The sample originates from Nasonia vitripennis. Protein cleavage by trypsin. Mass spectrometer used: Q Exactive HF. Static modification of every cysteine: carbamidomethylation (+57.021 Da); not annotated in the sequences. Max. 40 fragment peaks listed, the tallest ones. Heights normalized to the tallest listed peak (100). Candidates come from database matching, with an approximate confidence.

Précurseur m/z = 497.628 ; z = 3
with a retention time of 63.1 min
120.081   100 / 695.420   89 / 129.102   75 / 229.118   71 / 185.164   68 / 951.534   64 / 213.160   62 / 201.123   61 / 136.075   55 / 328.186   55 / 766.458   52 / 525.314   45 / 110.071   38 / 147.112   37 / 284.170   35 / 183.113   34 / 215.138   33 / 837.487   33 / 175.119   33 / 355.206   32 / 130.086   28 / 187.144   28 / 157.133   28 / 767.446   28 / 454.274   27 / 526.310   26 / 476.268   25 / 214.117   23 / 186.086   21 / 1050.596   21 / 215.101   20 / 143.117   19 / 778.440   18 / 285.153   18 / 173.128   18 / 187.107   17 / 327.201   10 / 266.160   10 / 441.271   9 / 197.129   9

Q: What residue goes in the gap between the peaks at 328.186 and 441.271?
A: The difference is 113.085, which corresponds to leucine or isoleucine (L/I), residue mass 113.084.

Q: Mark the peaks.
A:
H immonium: 110.071
y1-H2O: 129.102
y1-NH3: 130.086
y1: 147.112
internal VL-CO: 185.164
internal NA: 186.086
internal DV-CO: 187.107
a2: 201.123
internal VL: 213.160
internal VN: 214.117
internal DV: 215.101
b2: 229.118
y2-H2O: 266.160
y2: 284.170
internal VNA: 285.153
internal LVN: 327.201
b3: 328.186
y3: 355.206
b4: 441.271
y4: 454.274
y10²⁺: 476.268
y5: 525.314
y7: 695.420
y8: 766.458
b8-H2O: 778.440
y9: 837.487
y10: 951.534
y11: 1050.596

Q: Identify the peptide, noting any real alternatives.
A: {"LDVLVNAAGIAVAHK": 0.99}